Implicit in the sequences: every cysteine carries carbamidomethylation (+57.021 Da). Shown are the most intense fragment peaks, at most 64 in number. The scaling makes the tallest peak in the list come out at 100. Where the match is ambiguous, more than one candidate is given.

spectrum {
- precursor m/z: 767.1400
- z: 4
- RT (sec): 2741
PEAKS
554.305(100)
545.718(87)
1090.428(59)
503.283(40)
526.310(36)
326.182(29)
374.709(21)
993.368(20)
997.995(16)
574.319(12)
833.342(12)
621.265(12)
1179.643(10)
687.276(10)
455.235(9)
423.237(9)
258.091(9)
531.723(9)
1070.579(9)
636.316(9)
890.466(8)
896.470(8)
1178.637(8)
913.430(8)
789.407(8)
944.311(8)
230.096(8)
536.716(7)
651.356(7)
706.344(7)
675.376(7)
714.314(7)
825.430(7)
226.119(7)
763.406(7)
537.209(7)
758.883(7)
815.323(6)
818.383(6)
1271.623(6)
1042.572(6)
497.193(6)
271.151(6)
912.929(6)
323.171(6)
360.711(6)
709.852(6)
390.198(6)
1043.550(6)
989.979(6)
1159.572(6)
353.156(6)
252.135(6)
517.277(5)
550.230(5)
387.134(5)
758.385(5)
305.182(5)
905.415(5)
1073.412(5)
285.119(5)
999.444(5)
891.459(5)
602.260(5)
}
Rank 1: NRPSVPPPPQPPGVHSAGDSSLTNTAPTASK as its M+1 isotope
Match confidence: 85%
Modifications: none | Calculated mass: 3063.5374 Da | Share of listed intensity explained: 43% | Bonds covered: 13 of 30 | Protein: Rho GTPase-activating protein 17 (ARHGAP17, Q68EM7) | Order not fixed by the main ion series: N1-R2, P3-S4, P9-Q10, P11-L22, P27-T28, A29-K31
Annotation:
305.182  y3
503.283  y5
574.319  y6
675.376  y7
789.407  y8
890.466  y9
997.995  y21++
271.151  b2
455.235  b4
554.305  b5
651.356  b6
326.182  b6++
374.709  b7++
423.237  b8++
1070.579  b10
526.310  a5
252.135  PPG internal
323.171  PPQ internal
353.156  HSAG internal
517.277  PPPPQ internal

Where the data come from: Species: Homo sapiens. Sample conditions: material: lymph node metastasis tissue; clinical group: metastatic melanoma; extract: tryptic peptides, SCX fractionated; method: nano-LC C18, Q Exactive top10 DDA; fraction: SCX fraction 100 mM KCl. Proteins were proteolysed with trypsin. Which fragmentation method? HCD.